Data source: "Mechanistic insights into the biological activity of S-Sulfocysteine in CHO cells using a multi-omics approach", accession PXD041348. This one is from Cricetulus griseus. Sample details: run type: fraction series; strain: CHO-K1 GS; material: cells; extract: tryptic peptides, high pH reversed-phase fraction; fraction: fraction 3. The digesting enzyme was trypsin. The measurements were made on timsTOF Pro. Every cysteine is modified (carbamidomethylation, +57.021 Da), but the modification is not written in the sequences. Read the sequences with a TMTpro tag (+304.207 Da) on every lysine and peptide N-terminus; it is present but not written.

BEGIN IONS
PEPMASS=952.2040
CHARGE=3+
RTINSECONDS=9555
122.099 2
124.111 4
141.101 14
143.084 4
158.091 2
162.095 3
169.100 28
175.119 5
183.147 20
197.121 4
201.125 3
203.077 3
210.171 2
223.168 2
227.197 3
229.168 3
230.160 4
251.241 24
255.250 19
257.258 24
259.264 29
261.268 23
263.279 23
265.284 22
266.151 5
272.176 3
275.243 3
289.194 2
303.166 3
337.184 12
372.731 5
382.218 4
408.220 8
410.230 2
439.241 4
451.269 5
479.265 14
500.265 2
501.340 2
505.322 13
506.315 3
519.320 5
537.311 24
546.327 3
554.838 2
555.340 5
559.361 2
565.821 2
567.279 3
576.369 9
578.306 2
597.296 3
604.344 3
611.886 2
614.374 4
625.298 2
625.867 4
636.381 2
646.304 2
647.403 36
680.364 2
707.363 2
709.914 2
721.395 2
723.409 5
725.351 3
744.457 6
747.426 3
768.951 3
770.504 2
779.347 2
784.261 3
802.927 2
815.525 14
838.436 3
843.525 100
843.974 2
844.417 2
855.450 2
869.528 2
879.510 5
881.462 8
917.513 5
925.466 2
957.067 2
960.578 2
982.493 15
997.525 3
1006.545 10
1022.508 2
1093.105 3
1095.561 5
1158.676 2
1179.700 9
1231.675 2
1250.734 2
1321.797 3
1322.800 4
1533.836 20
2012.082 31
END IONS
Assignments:
158.09	y1-NH3
175.12	y1
266.15	internal PPA
272.18	y2
337.18	internal PPAA
408.22	internal PPAAA
505.32	b2
537.31	y5
576.37	b3
597.30	y12-NH3++
636.38	y6
647.40	b4
723.41	y7
744.46	b5
802.93	y16++
815.53	a6
838.44	y8
843.53	b6
925.47	y9
982.49	y10
997.53	y21-H2O++
1006.55	y21++
1095.56	y11
1179.70	b10
1250.73	b11
1321.80	b12
1322.80	b12 M+1
1533.84	y15
2012.08	y21
Proposed peptide: LSAAPVPPAAAAPLLDLGSDSVPPAPR (99%)
Modifications: only the fixed ones | Precursor error: -0.8 ppm | Intensity explained: 46% | From protein: Reticulon (Rtn4, A0A9J7J7W4) | Position in protein: 67-93 | Species: Cricetulus griseus | Measured neutral mass: 2853.590 Da | Specificity: one end was not made by the enzyme